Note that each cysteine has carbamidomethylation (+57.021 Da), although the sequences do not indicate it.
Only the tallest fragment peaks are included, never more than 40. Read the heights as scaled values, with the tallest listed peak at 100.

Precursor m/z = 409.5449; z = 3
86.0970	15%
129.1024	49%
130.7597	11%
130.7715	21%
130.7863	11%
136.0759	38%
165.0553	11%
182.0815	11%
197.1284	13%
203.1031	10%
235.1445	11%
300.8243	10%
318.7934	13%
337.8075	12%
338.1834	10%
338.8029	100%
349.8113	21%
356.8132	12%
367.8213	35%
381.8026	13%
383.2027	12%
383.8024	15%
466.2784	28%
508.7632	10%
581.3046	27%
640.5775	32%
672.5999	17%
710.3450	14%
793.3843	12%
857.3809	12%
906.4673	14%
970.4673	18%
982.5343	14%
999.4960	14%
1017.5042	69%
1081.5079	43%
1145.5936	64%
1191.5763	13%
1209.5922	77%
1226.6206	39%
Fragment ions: 86.0970 imm. L/I, 136.0759 imm. Y, 182.0815 y1, 338.1834 y2, 466.2784 y3, 581.3046 y4, 710.3450 y5, 793.3843 y6-CH4SO, 857.3809 y6, 906.4673 y7-CH4SO, 970.4673 y7, 1081.5079 y8-NH3, 1226.6206 prec
Sequence: KQIM[Oxidation]EDKRY [very high, 99%]
Mods: oxidation on M4
Formula: C52H87N15O17S
Explained intensity: 29%
Cleavages seen: 7 of 8
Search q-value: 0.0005
Source protein: UDP-glucuronosyltransferase 3A2 (UGT3A2, Q3SY77)
Position in protein: 425-433
Taxon: Homo sapiens
Order not fixed by the main ion series: K1-Q2

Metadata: Species sampled: Homo sapiens. Data were acquired on peptides that had not been treated with a protease. Note that the instrument was Q Exactive HF.